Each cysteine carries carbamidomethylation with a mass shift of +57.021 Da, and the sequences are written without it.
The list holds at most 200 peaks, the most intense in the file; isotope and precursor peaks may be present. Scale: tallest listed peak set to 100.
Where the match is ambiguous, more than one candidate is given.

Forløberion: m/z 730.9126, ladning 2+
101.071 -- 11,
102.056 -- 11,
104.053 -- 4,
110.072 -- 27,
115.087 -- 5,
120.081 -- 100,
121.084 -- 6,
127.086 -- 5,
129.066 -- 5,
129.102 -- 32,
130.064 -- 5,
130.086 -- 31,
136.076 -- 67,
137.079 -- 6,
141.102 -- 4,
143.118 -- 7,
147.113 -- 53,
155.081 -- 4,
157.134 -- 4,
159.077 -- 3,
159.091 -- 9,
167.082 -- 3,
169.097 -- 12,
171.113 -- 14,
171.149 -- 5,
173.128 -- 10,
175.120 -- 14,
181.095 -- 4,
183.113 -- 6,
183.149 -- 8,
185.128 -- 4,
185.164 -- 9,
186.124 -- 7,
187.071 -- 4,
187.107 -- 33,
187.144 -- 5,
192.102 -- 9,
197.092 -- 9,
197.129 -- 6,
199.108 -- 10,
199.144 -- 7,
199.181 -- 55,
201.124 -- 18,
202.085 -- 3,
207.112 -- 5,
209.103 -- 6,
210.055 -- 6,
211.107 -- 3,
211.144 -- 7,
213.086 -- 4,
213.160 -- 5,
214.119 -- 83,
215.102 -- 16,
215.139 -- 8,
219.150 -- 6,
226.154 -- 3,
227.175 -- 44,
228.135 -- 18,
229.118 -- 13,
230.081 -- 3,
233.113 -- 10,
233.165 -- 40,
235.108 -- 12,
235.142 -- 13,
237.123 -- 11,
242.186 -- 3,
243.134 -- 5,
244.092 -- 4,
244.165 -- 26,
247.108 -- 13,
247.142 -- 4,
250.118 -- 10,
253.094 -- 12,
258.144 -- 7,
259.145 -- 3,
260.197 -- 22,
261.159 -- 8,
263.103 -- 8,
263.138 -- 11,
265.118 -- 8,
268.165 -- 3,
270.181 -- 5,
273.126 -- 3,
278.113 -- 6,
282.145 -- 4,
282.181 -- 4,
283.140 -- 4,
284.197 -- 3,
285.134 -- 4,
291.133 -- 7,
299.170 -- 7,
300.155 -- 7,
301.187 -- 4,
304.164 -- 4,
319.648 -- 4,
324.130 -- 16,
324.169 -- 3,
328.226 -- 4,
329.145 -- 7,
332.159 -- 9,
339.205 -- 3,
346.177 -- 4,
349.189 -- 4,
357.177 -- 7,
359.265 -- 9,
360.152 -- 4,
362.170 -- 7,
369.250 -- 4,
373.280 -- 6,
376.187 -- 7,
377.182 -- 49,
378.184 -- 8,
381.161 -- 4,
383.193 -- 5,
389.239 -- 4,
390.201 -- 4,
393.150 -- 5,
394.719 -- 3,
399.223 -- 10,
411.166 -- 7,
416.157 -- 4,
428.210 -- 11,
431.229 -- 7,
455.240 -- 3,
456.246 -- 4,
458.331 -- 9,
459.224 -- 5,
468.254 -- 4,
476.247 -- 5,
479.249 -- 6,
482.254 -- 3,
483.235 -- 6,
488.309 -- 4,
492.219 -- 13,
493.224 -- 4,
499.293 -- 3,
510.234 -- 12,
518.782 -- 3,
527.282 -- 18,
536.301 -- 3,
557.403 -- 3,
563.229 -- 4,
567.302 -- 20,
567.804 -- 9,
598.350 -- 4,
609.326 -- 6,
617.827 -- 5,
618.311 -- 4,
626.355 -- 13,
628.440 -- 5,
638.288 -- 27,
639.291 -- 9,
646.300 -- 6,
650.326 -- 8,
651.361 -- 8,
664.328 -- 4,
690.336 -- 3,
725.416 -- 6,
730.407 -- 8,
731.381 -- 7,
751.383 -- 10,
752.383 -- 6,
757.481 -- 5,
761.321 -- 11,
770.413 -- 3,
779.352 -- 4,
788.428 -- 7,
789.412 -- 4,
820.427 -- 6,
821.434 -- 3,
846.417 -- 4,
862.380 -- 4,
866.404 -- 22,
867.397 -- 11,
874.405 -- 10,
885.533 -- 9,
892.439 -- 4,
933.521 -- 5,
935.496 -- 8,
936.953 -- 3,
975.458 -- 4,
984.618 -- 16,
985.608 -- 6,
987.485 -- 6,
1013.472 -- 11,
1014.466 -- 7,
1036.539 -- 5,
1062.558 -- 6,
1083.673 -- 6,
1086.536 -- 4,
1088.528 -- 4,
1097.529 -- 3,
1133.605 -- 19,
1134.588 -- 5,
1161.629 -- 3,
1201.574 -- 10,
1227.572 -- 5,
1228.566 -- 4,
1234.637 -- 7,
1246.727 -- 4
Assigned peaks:
147.113	y1
260.197	y2
373.280	y3
488.309	y4
788.428	y6
394.719	y6^2
935.496	y7
468.254	y7^2
1036.539	y8
518.782	y8^2
1133.605	y9
567.302	y9^2
1234.637	y10
617.827	y10^2
227.175	b2
328.226	b3
1088.528	b9
129.102	y1-18
130.086	y1-17
242.186	y2-18
770.413	y6-18
199.181	a2
282.145	int TPT-18
300.155	int TPT
346.177	int PTF
416.157	int HYD
483.235	int PTFH
646.300	int PTFHY
761.321	int PTFHYD
110.072	immonium H
120.081	immonium F
136.076	immonium Y
121.084	immonium F+i
137.079	immonium Y+i
567.804	y9^2+i
Best hit: LLTPTFHYDILK
Confidence in the match: high, 99%
Also possible: none
Theoretical neutral mass: 1459.8075 Da; Precursor error: +2.2 ppm; Bonds covered: 9 of 11; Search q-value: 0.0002; Precursor neutral mass: 1459.811 Da; Order not fixed by the main ion series: H7-Y8

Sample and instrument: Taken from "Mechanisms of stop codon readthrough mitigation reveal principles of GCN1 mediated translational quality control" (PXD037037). Species listed for the study: Caenorhabditis elegans and Homo sapiens. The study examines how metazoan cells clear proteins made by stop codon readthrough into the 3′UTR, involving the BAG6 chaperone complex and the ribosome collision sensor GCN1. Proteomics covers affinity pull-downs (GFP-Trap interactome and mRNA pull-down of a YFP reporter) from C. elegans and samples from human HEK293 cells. Digestion was done with trypsin. These are HCD spectra acquired on Q Exactive HF.